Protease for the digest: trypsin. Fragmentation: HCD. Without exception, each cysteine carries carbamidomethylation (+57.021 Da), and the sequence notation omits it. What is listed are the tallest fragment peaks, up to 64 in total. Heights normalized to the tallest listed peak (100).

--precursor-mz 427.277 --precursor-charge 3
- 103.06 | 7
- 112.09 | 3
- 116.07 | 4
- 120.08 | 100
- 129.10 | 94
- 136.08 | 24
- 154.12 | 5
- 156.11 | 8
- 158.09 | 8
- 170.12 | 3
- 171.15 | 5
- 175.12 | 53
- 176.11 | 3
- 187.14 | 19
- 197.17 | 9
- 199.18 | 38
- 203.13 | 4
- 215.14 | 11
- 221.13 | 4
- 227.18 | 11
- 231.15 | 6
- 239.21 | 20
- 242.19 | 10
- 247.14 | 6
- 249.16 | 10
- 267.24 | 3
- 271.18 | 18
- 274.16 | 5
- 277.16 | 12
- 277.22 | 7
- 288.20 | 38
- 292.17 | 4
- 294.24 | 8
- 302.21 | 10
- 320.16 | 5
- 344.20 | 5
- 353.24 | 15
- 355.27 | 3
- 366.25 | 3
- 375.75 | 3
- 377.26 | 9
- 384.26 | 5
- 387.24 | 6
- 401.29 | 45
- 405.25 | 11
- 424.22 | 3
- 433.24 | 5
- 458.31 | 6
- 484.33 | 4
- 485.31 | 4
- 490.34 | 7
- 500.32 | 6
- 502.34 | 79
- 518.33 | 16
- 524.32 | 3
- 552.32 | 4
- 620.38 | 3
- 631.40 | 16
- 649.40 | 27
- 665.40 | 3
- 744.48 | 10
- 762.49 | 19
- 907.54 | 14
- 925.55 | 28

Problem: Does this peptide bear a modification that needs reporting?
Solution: None.

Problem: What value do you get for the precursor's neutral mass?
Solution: 1278.809 Da [(m/z − 1.00728) × 3].

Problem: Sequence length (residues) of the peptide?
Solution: The peptide is 10 residues long.

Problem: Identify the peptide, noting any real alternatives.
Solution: LLKYLFTLIR [confident]

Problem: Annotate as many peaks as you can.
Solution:
  175.12 y1
  288.20 y2
  401.29 y3
  502.34 y4
  649.40 y5
  762.49 y6
  925.55 y7
  227.18 b2
  355.27 b3
  518.33 b4
  158.09 y1-NH3
  271.18 y2-NH3
  384.26 y3-NH3
  484.33 y4-H2O
  485.31 y4-NH3
  744.48 y6-H2O
  907.54 y7-H2O
  500.32 b4-H2O
  199.18 a2
  490.34 a4
  187.14 internal-TL-CO
  215.14 internal-TL
  242.19 internal-LK
  249.16 internal-YL-CO
  277.16 internal-YL
  292.17 internal-KY
  405.25 internal-LKY
  424.22 internal-YLF
  552.32 internal-KYLF
  112.09 immonium R-NH3
  120.08 immonium F
  136.08 immonium Y

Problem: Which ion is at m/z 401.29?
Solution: The peak at m/z 401.29 is the ion y3, which here means the last 3 residues (LIR), charge 1+.

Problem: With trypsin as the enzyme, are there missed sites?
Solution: The chain stayed uncut after K3, which makes 1.